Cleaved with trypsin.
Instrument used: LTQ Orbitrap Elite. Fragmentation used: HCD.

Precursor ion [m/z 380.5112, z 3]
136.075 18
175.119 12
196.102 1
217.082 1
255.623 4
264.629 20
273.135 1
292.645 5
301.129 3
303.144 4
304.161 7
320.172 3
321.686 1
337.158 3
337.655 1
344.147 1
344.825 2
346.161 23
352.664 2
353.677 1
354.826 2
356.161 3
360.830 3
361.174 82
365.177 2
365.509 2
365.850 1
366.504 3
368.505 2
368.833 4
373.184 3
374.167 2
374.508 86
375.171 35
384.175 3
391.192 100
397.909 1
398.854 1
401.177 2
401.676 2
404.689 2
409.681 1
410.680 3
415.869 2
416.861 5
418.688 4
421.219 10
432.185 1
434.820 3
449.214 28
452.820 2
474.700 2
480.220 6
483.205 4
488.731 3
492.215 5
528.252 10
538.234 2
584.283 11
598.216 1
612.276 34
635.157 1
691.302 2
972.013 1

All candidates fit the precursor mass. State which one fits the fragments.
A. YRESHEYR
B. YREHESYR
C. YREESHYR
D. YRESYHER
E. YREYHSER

E fits best. b and y ions matched in the spectrum: 10 for A, 9 for B, 9 for C, 10 for D and 15 for E.

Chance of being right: 99%
Peak labels:
ion	m/z
y3	391.192
parent-18(3+)	374.508
b5(2+)	375.171
b4	612.276
b3	449.214
y5(2+)	346.161
y4(2+)	264.629
immonium Y	136.075
y1	175.119
a4	584.283
y4	528.252
a3	421.219
y2	304.161
y7-17(2+)	480.220
b2-17	303.144
b6(2+)	418.688
y4-18(2+)	255.623
b7(2+)	483.205
y7(2+)	488.731
int(YH)	301.129
y3-18	373.184
b2	320.172
y5-18(2+)	337.158
y6(2+)	410.680
y6-18(2+)	401.676
y3-17	374.167
int(SE)	217.082
int(YH-28)	273.135
b6-18(2+)	409.681
b3-17	432.185
y3(2+)	196.102